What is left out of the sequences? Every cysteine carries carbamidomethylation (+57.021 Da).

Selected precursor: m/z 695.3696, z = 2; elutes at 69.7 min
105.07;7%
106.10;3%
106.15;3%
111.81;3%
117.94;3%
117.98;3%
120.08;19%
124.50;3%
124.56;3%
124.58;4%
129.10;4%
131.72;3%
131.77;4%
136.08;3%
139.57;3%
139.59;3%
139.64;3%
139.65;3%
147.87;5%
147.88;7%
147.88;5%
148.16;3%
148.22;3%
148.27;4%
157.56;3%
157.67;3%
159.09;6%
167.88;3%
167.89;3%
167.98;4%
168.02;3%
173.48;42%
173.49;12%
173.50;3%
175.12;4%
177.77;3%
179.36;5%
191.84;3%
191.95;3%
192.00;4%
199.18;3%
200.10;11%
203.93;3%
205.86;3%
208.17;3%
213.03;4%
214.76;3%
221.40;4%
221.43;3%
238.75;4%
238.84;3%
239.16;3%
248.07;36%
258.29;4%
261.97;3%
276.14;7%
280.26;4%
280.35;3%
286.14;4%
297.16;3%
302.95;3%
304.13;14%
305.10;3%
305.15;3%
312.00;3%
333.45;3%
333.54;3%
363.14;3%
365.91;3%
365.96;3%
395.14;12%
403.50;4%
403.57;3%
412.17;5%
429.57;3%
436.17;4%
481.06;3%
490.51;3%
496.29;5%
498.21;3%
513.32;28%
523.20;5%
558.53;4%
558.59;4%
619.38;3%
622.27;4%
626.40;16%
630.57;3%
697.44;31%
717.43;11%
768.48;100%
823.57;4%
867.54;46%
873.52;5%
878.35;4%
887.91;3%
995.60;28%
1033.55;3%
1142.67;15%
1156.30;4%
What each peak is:
175.12,y1
513.32,y5
626.40,y6
697.44,y7
768.48,y8
867.54,y9
995.60,y10
1142.67,y11
248.07,b2
395.14,b3
523.20,b4
622.27,b5
496.29,y5-NH3
276.14,FQ internal
436.17,CFQ internal
120.08,imm. F
Proposed peptide: SCFQVAALPLGAR 99%
Modified residues: only the fixed ones
Monoisotopic mass: 1388.7235 Da
Mass error: +0.9 ppm
Explained intensity: 50%
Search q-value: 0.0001
Taxon: Nitratidesulfovibrio vulgaris
Residues whose order the peaks leave open: S1-C2, P9-A12

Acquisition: The sample was obtained from Nitratidesulfovibrio vulgaris str. Hildenborough. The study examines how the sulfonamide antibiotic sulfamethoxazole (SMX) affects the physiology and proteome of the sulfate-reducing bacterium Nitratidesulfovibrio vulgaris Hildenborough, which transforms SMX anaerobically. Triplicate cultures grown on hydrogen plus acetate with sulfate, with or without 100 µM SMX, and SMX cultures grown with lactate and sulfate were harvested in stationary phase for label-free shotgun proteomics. Cell pellets freeze-thaw lysed, deoxycholate, DTT/IAA, in-solution trypsin digestion, BSA spike, C18 ziptip desalting; nanoLC C18 120-min gradient, Orbitrap Fusion positive mode, CID MS2 in ion trap, label-free. Sample conditions: strain: Hildenborough DSM 644; material: whole cell pellet; treatment: no sulfamethoxazole; dose: 0 µM; medium: hydrogen, acetate, sulfate; time: day 31, late stationary phase; extract: tryptic digest of crude extract. Protein digestion was performed with trypsin. Instrument: Orbitrap Fusion, HCD.